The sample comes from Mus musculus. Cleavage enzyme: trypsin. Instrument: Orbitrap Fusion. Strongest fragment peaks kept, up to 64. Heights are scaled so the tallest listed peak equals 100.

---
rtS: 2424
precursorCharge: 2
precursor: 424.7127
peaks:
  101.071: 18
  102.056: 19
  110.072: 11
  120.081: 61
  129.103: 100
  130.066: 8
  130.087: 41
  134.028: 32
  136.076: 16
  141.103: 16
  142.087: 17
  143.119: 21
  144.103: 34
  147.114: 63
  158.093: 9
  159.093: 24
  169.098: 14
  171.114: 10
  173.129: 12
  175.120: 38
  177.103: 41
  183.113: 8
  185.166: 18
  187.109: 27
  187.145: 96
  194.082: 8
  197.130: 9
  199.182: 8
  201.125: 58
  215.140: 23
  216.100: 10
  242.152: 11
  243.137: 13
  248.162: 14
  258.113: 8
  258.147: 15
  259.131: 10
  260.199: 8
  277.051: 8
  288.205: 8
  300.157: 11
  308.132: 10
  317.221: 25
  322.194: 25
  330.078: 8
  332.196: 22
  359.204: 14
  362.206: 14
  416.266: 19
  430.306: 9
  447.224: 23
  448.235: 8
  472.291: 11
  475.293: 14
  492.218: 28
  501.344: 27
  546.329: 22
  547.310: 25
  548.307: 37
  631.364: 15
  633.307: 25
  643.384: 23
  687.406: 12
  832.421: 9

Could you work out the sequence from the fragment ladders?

The precursor ion (m/z 424.7127, charge 2+) has a neutral mass of 847.411 Da.

Beginning at water plus a proton (19.018), read the y ions from the C-terminus:
y1 147.114: +128.096 = K
y2 260.199: +113.085 = L/I
y3 317.221: +57.022 = G
y4 430.306: +113.085 = L/I
y5 501.344: +71.038 = A
y? 687.406: +186.062 = possibly W, or A + D, or E + G
End of the y ladder to MH+: 161.01 = C(+58.01)

Partial sequence: C(cm)(186.062 Da)ALGLK. L stands for leucine or isoleucine, which have the same mass.

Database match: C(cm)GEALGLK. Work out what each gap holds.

186.062 Da is GE, whose residues add up to 186.064.
The whole peptide comes to 847.411 Da, against 847.411 measured.

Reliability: 99%
Ions assigned: y1-H2O at 129.103, y1 at 147.114, y1-NH3 at 130.087, a1 at 134.028, y5 at 501.344, y3 at 317.221, E immonium at 102.056, y7 at 687.406, y4 at 430.306, b3-H2O at 330.078, y2 at 260.199